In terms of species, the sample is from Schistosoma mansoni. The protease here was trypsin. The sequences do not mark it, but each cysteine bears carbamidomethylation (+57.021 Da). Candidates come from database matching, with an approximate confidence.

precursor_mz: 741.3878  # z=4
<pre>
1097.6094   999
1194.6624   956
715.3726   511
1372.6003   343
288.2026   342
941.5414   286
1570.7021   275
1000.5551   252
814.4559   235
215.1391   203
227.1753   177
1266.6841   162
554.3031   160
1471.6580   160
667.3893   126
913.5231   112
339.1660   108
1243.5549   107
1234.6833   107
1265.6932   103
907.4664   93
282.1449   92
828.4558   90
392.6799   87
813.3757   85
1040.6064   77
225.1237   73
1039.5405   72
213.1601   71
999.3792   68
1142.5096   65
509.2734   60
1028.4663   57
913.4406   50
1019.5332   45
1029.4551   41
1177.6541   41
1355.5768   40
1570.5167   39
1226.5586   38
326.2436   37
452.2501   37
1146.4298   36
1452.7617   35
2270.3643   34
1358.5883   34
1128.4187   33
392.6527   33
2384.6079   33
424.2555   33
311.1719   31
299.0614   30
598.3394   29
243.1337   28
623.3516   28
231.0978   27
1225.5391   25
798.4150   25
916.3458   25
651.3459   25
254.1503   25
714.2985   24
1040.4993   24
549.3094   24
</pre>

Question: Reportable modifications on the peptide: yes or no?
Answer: No, none to report.

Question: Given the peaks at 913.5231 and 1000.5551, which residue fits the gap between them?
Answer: Delta = 87.0320; match: serine (S) (residue mass 87.0320).

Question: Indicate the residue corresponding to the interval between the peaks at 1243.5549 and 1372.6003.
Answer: The residue matching the gap of 129.0454 is glutamate (E), residue mass 129.0426.

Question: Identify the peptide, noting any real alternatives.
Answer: LLSEAHFDDNTEVLIAPPSVFLHEIR (99%)

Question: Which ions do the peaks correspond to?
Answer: y2 at 288.20 | y4 at 554.30 | y5 at 667.39 | y6 at 814.46 | y7 at 913.52 | y8 at 1000.56 | y9 at 1097.61 | y9(2+) at 549.31 | y10 at 1194.66 | y11 at 1265.69 | b2 at 227.18 | b6 at 651.35 | b7 at 798.42 | b8 at 913.44 | b9 at 1028.47 | b10 at 1142.51 | b11 at 1243.55 | b12 at 1372.60 | b13 at 1471.66 | b11-H2O at 1225.54 | b12-NH3 at 1355.58 | a6 at 623.35 | internal VL at 213.16 | internal EI-CO at 215.14 | internal EI-H2O at 225.12 | internal TE at 231.10 | internal EI at 243.13 | internal PPS at 282.14 | internal VLI at 326.24

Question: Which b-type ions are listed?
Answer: b2, b6, b7, b8, b9, b10, b11, b12 and b13.